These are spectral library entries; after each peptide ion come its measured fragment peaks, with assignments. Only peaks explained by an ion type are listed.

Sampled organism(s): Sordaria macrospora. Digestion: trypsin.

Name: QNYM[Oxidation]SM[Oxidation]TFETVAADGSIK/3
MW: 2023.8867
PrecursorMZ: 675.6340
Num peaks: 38
147.112 10 y(1)
173.128 12 int. TV-CO
201.123 8 int. TV
213.087 7 int. ET-H2O
221.128 7 int. TF-CO
226.081 5 b(2)-NH3
231.098 2 int. ET
235.075 2 int. M[Oxidation]S
243.108 2 b(2)
249.122 5 int. TF
260.196 7 y(2)
277.118 5 int. FE
315.129 2 int. AADG
347.231 2 y(3)
360.153 8 int. TFE-H2O
378.165 3 int. TFE
389.144 9 b(3)-NH3
404.248 26 y(4)
406.171 2 b(3)
519.279 17 y(5)
535.194 3 b(4)-H2O
536.181 8 b(4)-NH3
553.205 5 b(4)
590.314 43 y(6)
622.229 4 b(5)-H2O
623.216 3 b(5)-NH3
640.233 2 b(5)
661.350 100 y(7)
760.418 31 y(8)
787.271 2 b(6)
861.467 30 y(9)
870.307 25 b(7)-H2O
888.315 21 b(7)
972.492 10 y(10)-H2O
990.509 33 y(10)
1017.370 4 b(8)-H2O
1035.396 2 b(8)
1248.458 3 b(10)-NH3
Confidence in the match: confident

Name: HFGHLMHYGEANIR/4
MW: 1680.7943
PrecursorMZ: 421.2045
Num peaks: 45
120.081 25 imm F
136.076 100 imm Y
158.092 4 y(1)-NH3
175.119 26 y(1)
186.087 2 int. AN
241.112 6 int. MH-CO
257.140 6 a(2)
269.106 8 int. MH
271.176 5 y(2)-NH3
285.134 16 b(2)
288.202 17 y(2)
296.652 4 b(5)^2
301.129 3 int. HY
308.170 2 int. GHL
324.144 6 b(3)-H2O
342.156 5 b(3)
350.136 2 int. YGE
362.174 2 b(6)^2
382.191 5 int. HLM
385.217 10 y(3)-NH3
402.244 27 y(3)
403.847 4 b(10)^3
451.218 32 a(4)
456.253 3 y(4)-NH3
473.283 36 y(4)
479.214 26 b(4)
512.231 2 b(8)^2
564.302 7 a(5)
584.316 7 y(5)-H2O
585.295 2 y(5)-NH3
592.301 13 b(5)
602.326 20 y(5)
641.339 11 y(6)-H2O
642.327 6 y(6)-NH3
659.345 47 y(6)
695.344 11 a(6)
705.330 2 b(6)-H2O
723.339 52 b(6)
804.406 2 y(7)-H2O
822.409 16 y(7)
832.403 52 a(7)
860.400 43 b(7)
959.467 2 y(8)
1080.483 20 b(9)
1209.516 13 b(10)
Confidence in the match: confident

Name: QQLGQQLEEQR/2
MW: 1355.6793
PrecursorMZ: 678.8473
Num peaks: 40
101.070 9 a(1)
158.092 1 y(1)-NH3
171.112 2 int. LG
175.119 10 y(1)
186.087 4 int. GQ
239.113 21 b(2)-H2O
240.097 27 b(2)-NH3
257.124 21 b(2)
286.150 2 y(2)-NH3
299.170 7 int. QLG
303.177 23 y(2)
314.144 3 int. GQQ
352.198 6 b(3)-H2O
353.182 18 b(3)-NH3
370.208 4 b(3)
409.221 2 b(4)-H2O
410.203 13 b(4)-NH3
427.230 6 b(4)
432.220 19 y(3)
456.726 2 y(7)-H2O^2
537.276 2 b(5)-H2O
538.261 3 b(5)-NH3
542.273 2 y(9)-NH3^2
543.251 3 y(4)-H2O
561.263 28 y(4)
665.332 2 b(6)-H2O
666.321 9 b(6)-NH3
669.841 100 p-H2O^2
674.345 30 y(5)
778.415 2 b(7)-H2O
779.403 2 b(7)-NH3
802.406 34 y(6)
907.455 3 b(8)-H2O
913.435 6 y(7)-NH3
930.460 12 y(7)
970.466 11 y(8)-NH3
987.488 86 y(8)
1036.499 5 b(9)-H2O
1083.536 2 y(9)-NH3
1100.566 61 y(9)
Confidence in the match: confident